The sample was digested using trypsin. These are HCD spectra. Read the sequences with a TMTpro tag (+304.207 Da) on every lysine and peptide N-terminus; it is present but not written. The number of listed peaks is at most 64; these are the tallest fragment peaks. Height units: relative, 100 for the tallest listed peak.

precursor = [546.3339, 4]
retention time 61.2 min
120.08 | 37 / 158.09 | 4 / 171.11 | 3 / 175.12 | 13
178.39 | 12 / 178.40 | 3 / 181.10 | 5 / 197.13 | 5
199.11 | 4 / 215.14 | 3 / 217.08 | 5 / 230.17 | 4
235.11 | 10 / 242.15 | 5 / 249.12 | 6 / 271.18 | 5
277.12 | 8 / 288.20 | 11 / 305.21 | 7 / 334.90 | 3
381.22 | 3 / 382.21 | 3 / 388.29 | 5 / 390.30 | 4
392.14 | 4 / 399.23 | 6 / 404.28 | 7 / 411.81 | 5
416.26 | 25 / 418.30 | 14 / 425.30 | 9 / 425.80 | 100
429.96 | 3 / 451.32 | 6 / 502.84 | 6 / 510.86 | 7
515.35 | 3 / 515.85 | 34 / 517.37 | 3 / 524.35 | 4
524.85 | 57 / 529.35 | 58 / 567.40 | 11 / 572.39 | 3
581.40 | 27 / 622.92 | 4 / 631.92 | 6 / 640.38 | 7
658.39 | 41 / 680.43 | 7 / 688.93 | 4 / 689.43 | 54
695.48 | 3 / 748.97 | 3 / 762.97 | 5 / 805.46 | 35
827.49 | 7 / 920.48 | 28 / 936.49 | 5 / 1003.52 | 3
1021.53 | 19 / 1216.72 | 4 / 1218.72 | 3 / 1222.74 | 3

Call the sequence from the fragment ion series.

Precursor m/z 546.3339 at 4+ works out to 2181.306 Da neutral mass.

y-ion ladder, read starting at the C-terminus, from H2O plus a proton (19.018):
y1 175.12: +156.10 = R
y2 288.20: +113.08 = L/I
y3 416.26: +128.06 = Q
y4 529.35: +113.09 = L/I
y5 658.39: +129.04 = E
y6 805.46: +147.07 = F
y7 920.48: +115.02 = D
y8 1021.53: +101.05 = T
From the last y ion up to MH+: 1160.78 = a stretch of undetermined residues

These steps get as far as [gap 1160.78]TDFELQLR, leaving the gaps open. Leu and Ile weigh the same, so both are written L.

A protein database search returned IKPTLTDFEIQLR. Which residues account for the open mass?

(tmtpro)-IK(tmtpro)PTL accounts for the 1160.78 gap (calc. 1160.778).
The peptide's calculated mass is 2181.302 Da.

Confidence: confident
Peaks accounted for: 175.12 [y1 +R], 288.20 [y2 +L], 416.26 [y3 +Q], 529.35 [y4 +I], 658.39 [y5 +E], 805.46 [y6 +F], 920.48 [y7 +D], 1021.53 [y8 +T], 418.30 [b1 +I], 425.80 [b2^2 +K], 524.85 [b4^2 +PT], 581.40 [b5^2 +L], 631.92 [b6^2 +T], 689.43 [b7^2 +D], 762.97 [b8^2 +F], 827.49 [b9^2 +E], 158.09 [y1-NH3], 271.18 [y2-NH3], 399.23 [y3-NH3], 640.38 [y5-H2O], 1003.52 [y8-H2O], 515.85 [b4-H2O^2], 572.39 [b5-H2O^2], 622.92 [b6-H2O^2], 680.43 [b7-H2O^2], 390.30 [a1], 171.11 [internal PT-CO], 181.10 [internal PT-H2O], 197.13 [internal TL-H2O], 199.11 [internal PT], 215.14 [internal TL], 217.08 [internal TD], 242.15 [internal IQ], 249.12 [internal FE-CO], 277.12 [internal FE], 392.14 [internal DFE], 120.08 [F immonium], 305.21 [tag ion]